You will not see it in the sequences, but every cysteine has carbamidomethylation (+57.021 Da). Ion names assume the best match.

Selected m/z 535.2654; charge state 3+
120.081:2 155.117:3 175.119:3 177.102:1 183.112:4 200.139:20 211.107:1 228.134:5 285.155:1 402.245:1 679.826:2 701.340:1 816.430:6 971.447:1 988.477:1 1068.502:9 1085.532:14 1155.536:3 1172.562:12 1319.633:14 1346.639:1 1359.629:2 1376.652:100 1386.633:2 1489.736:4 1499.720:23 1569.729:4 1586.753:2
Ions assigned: 175.119 y1; 402.245 y3; 816.430 y6; 988.477 y8; 1085.532 y9; 1172.562 y10; 1319.633 y11; 1376.652 y12; 1489.736 y13; 228.134 b2; 285.155 b3; 971.447 y8-NH3; 1068.502 y9-NH3; 1155.536 y10-NH3; 1359.629 y12-NH3; 679.826 y12-H2O++; 211.107 b2-NH3; 200.139 a2; 120.081 imm. F
Top hit: NLGFSPGDREENIR
Probability correct: 99%
Calculated monoisotopic mass: 1602.7750 Da | Explained intensity: 83% | Bond coverage: 9 of 13 | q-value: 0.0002 | Order not shown by the fragments: G7-D8, R9-E11, N12-I13

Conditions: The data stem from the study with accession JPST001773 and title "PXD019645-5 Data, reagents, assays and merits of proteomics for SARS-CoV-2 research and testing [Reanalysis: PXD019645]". The peptides result from digestion with trypsin. Instrument for these spectra: Orbitrap Fusion Lumos.